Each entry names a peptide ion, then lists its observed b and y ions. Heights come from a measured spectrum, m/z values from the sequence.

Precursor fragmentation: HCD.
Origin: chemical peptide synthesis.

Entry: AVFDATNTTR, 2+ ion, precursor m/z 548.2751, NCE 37
171.113  270 <b2>
175.119  200 <y1>
276.167  60 <y2>
377.214  60 <y3>
433.208  20 <b4>
491.257  180 <y4>
592.305  380 <y5>
663.342  999 <y6>
778.369  809 <y7>
925.437  999 <y8>
1024.506  20 <y9>

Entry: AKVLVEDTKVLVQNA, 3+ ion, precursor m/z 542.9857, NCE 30
200.139  579 <b2>
204.098  739 <y2>
299.208  360 <b3>
320.705  30 <b6^2>
332.156  100 <y3>
378.219  40 <b7^2>
412.292  480 <b4>
428.742  20 <b8^2>
431.225  30 <y4>
492.790  70 <b9^2>
511.360  619 <b5>
542.324  549 <b10^2>
598.866  999 <b11^2>
640.403  260 <b6>
648.400  629 <b12^2>
755.430  250 <b7>
769.451  70 <b14^2>
856.477  160 <b8>
984.572  160 <b9>
1083.641  140 <b10>
1196.725  100 <b11>
1295.793  30 <b12>

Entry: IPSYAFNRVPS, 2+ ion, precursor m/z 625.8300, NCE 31
203.103  539 <y2>
211.144  180 <b2>
298.176  90 <b3>
302.171  10 <y3>
458.272  60 <y4>
461.239  30 <b4>
475.248  90 <b8^2>
477.246  10 <y8^2>
524.782  90 <b9^2>
532.277  50 <b5>
569.288  999 <y10^2>
572.315  150 <y5>
679.345  40 <b6>
719.383  390 <y6>
790.421  450 <y7>
949.489  50 <b8>
953.484  310 <y8>
1040.516  609 <y9>
1048.557  120 <b9>
1137.569  240 <y10>

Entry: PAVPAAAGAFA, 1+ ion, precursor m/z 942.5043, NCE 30
169.097  509 <b2>
237.123  60 <y2>
268.166  500 <b3>
365.218  120 <b4>
436.255  210 <b5>
507.293  320 <b6>
578.330  250 <b7>
635.351  150 <b8>
675.346  999 <y8>
706.388  300 <b9>
774.414  90 <y9>
853.457  120 <b10>

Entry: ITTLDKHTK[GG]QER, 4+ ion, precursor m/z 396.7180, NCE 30
215.139  110 <b2>
304.162  80 <y2>
388.206  40 <y5^2>
423.562  120 <y9^3>
432.220  190 <y3>
456.736  350 <y6^2>
457.244  370 <y10^3>
470.584  140 <b11^3>
490.927  200 <y11^3>
520.783  330 <y7^2>
578.297  809 <y8^2>
634.839  999 <y9^2>
674.358  100 <y4>
685.363  320 <y10^2>
775.406  330 <y5>
912.465  230 <y6>

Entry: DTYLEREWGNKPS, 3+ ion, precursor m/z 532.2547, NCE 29
106.050  60 <y1>
203.103  769 <y2>
217.082  999 <b2>
331.198  60 <y3>
344.674  10 <y6^2>
380.145  60 <b3>
445.241  20 <y4>
487.246  130 <y8^2>
493.229  10 <b4>
502.262  120 <y5>
551.767  500 <y9^2>
608.309  899 <y10^2>
688.341  40 <y6>
689.841  949 <y11^2>
745.357  30 <b12^2>
907.416  30 <b7>

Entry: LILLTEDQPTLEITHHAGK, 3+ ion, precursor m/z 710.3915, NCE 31
147.113  40 <y1>
204.134  30 <y2>
227.175  999 <b2>
275.171  130 <y3>
340.259  310 <b3>
412.230  150 <y4>
549.289  140 <y5>
602.328  260 <y11^2>
650.337  150 <y6>
666.357  90 <y12^2>
723.870  110 <y13^2>
763.421  90 <y7>
788.392  40 <y14^2>
838.916  420 <y15^2>
892.464  140 <y8>
895.458  220 <y16^2>
952.000  220 <y17^2>
1005.548  100 <y9>
1106.595  60 <y10>
1203.648  500 <y11>

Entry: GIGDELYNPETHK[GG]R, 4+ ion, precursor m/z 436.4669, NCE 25
171.113  70 <b2>
175.119  30 <y1>
228.134  10 <b3>
294.491  60 <y6^3>
328.185  30 <y4^2>
343.161  30 <b4>
386.860  10 <y8^3>
392.707  20 <y5^2>
417.257  30 <y2>
441.233  999 <y6^2>
472.204  100 <b5>
498.254  430 <y7^2>
554.316  50 <y3>
579.786  330 <y8^2>
585.288  110 <b6>
636.328  110 <y9^2>
655.363  110 <y4>
700.849  50 <y10^2>
748.351  20 <b7>
784.406  40 <y5>
881.459  80 <y6>